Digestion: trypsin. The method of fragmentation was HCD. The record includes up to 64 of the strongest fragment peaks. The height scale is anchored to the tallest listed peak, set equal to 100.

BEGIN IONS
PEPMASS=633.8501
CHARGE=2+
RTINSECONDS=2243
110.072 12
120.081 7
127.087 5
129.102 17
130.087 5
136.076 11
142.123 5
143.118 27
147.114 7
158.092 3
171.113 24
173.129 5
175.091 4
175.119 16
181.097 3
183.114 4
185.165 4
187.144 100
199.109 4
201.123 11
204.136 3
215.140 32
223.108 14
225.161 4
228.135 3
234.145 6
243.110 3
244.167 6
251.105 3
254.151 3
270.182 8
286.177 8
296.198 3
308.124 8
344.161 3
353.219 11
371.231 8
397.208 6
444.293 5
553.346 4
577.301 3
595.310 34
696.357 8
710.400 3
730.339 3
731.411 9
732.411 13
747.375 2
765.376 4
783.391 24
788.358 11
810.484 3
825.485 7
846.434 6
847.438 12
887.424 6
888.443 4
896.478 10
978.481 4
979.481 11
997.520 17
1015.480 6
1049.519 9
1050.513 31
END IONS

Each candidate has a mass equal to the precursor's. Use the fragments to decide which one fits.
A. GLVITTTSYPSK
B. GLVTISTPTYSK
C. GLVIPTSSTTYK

B - GLVTISTPTYSK. Matching the b and y ions to the spectrum gives 6 for A, 11 for B and 4 for C.

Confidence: very strong
Annotation: 129.102 (y1-H2O), 130.087 (y1-NH3), 136.076 (imm Y), 143.118 (a2), 147.114 (y1), 171.113 (b2), 234.145 (y2), 270.182 (b3), 353.219 (b4-H2O), 371.231 (b4), 397.208 (y3), 577.301 (y5-H2O), 595.310 (y5), 696.357 (y6), 765.376 (y7-H2O), 783.391 (y7), 896.478 (y8), 997.520 (y9)